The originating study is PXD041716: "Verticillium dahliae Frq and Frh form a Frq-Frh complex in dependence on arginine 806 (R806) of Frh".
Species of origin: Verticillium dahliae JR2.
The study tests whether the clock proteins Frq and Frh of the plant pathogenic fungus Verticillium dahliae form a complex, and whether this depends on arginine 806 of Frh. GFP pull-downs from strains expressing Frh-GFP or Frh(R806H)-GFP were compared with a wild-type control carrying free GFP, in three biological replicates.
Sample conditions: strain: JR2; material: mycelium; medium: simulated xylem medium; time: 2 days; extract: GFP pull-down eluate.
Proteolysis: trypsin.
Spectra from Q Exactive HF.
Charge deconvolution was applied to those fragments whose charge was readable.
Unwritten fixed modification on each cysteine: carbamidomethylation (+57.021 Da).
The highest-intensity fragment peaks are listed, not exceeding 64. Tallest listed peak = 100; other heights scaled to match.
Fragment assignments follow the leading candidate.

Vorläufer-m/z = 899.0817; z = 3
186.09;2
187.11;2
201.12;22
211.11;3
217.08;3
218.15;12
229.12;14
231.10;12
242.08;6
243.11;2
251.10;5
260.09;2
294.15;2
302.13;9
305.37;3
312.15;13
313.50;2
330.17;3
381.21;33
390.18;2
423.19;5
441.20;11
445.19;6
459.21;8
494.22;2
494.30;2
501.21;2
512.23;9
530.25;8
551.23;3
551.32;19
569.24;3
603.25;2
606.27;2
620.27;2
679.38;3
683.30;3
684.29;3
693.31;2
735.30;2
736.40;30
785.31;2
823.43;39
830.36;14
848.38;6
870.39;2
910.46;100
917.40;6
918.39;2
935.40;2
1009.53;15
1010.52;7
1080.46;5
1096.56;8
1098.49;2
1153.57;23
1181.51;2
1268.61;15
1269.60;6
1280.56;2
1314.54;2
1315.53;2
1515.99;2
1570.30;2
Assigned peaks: 186.09 [GQ internal] | 187.11 [SV internal] | 201.12 [a2] | 211.11 [b2-H2O] | 217.08 [TD internal] | 218.15 [y2] | 229.12 [b2] | 231.10 [TE internal] | 242.08 [DGS-H2O internal] | 243.11 [AGN internal] | 251.10 [SY internal] | 260.09 [DGS internal] | 302.13 [TEA internal] | 312.15 [b3-H2O] | 330.17 [b3] | 381.21 [y3] | 390.18 [AGNF internal] | 441.20 [b4-H2O] | 445.19 [TDLD internal] | 459.21 [b4] | 494.30 [y4] | 512.23 [b5-H2O] | 530.25 [b5] | 551.32 [y5] | 679.38 [y6] | 683.30 [b7-H2O] | 684.29 [b7-NH3] | 736.40 [y7] | 823.43 [y8] | 830.36 [b8-H2O] | 848.38 [b8] | 910.46 [y9] | 917.40 [b9-H2O] | 918.39 [b9-NH3] | 935.40 [b9] | 1009.53 [y10] | 1080.46 [b10-H2O] | 1096.56 [y11] | 1098.49 [b10] | 1153.57 [y12] | 1181.51 [b11-H2O] | 1268.61 [y13] | 1314.54 [b12]
Sequence: EVTEAGNFSYTDLDGSVSSGQGLYAK
Estimated confidence: 99%
Modifications: none
Chemical formula: C116H175N29O45
Calculated monoisotopic mass: 2694.2297 Da
Mass error: -2.4 ppm
Bonds covered: 20 of 25
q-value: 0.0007
Protein match: Phosphoglucomutase (BJF96_g7742, A0A2J8FEV0)
Location: 459-484